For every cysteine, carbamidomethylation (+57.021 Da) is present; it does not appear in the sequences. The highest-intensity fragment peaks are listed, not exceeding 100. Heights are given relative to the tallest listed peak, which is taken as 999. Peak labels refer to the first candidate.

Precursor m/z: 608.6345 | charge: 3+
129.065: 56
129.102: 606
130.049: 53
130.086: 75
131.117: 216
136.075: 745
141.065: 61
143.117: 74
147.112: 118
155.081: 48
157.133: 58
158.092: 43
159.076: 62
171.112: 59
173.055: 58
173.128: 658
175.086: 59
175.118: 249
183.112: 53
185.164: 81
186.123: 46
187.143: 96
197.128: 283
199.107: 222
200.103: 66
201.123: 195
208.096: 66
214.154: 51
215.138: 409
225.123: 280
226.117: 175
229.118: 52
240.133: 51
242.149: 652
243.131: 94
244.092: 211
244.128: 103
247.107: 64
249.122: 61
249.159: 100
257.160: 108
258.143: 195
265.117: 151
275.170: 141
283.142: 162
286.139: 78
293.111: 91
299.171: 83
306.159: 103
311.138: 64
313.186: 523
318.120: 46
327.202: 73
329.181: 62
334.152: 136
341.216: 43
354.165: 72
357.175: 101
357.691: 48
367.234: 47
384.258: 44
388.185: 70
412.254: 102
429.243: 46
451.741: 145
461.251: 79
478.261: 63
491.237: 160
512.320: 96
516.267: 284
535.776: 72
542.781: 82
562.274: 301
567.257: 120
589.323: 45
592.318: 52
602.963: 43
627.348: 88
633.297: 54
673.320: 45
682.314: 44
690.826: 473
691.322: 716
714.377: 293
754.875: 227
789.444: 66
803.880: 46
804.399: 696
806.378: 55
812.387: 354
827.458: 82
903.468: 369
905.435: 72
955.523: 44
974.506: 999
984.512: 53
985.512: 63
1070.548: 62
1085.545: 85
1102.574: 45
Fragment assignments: -
Leading candidate: no reliable match
Observed mass: 1822.882 Da

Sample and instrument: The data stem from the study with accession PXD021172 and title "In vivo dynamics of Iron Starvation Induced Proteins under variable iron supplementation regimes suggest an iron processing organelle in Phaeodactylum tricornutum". The sample was sourced from Phaeodactylum tricornutum. Conditions of this sample: material: cells. Peptides were produced with trypsin as the protease. Data were collected on Q Exactive Plus.